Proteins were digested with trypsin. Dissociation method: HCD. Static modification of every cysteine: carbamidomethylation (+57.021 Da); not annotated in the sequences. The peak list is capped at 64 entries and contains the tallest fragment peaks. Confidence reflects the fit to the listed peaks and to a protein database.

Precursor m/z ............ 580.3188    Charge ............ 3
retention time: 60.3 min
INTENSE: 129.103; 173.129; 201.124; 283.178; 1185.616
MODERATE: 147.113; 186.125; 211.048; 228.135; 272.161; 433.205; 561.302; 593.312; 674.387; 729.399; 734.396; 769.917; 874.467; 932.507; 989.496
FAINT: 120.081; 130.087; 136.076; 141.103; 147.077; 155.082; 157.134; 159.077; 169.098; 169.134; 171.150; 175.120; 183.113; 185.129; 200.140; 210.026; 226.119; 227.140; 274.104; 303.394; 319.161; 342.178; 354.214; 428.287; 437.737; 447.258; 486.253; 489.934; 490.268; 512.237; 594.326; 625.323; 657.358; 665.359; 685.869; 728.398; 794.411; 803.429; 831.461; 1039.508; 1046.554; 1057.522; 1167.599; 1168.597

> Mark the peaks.
129.103  y1-H2O
130.087  y1-NH3
141.103  int. AP-CO
147.113  y1
155.082  int. PG
157.134  int. LA-CO
169.098  int. AP
173.129  a2
183.113  b2-H2O
185.129  int. LA
186.125  int. GK
201.124  b2
226.119  int. APG
272.161  b3
283.178  int. PGK
319.161  y3
354.214  int. APGK
433.205  y4
437.737  y8++
489.934  y14+++
490.268  y14+++ M+1
512.237  int. PVDAE
561.302  y5
593.312  y11++
594.326  int. PGKPVD
625.323  int. PVDAEI
657.358  y12++
674.387  y6
685.869  y13++
734.396  y14++
769.917  y15++
803.429  y7
874.467  y8
989.496  y9
1167.599  y11-H2O
1168.597  y11-NH3
1185.616  y11

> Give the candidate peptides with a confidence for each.
  SLAPGKPVDAEIKNGDK [99%]